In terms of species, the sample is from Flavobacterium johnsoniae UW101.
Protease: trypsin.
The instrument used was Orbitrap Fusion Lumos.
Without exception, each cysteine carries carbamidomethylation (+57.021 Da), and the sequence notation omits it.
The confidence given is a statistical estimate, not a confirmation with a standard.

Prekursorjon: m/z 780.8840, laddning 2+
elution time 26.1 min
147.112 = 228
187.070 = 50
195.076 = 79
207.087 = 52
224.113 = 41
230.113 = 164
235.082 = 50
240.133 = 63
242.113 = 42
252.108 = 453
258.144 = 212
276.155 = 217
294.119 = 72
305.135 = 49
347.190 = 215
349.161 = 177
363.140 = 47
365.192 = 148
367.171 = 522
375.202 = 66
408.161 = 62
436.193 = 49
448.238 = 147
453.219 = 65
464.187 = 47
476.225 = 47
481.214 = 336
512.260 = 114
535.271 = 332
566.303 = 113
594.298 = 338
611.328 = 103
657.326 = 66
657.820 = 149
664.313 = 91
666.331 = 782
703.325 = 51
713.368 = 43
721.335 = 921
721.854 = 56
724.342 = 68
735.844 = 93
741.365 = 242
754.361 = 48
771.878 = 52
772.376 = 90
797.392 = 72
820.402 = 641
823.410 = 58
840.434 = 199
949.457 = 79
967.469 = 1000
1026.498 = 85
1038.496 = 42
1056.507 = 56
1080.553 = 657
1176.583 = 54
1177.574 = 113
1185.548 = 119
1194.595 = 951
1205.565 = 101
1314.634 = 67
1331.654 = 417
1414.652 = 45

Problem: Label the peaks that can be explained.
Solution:
  147.112 y1
  276.155 y2
  347.190 y3
  448.238 y4
  535.271 y5
  664.313 y6
  721.335 y7
  820.402 y8
  967.469 y9
  1080.553 y10
  1194.595 y11
  1331.654 y12
  666.331 y12++
  230.113 b2
  367.171 b3
  481.214 b4
  594.298 b5
  741.365 b6
  840.434 b7
  1026.498 b9
  1414.652 b13
  258.144 y2-H2O
  703.325 y7-H2O
  949.457 y9-H2O
  1176.583 y11-H2O
  1177.574 y11-NH3
  1314.634 y12-NH3
  657.326 y12-H2O++
  657.820 y12-NH3++
  721.854 y13-NH3++
  349.161 b3-H2O
  464.187 b4-NH3
  724.342 b6-NH3
  823.410 b7-NH3
  453.219 a4
  566.303 a5
  713.368 a6
  771.878 prec-H2O++
  772.376 prec-NH3++
  187.070 int GE
  224.113 int HN-CO
  252.108 int HN
  365.192 int HNL
  375.202 int NLF
  512.260 int HNLF

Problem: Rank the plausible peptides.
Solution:
  TQHNLFVGESTAEK: confident, 99%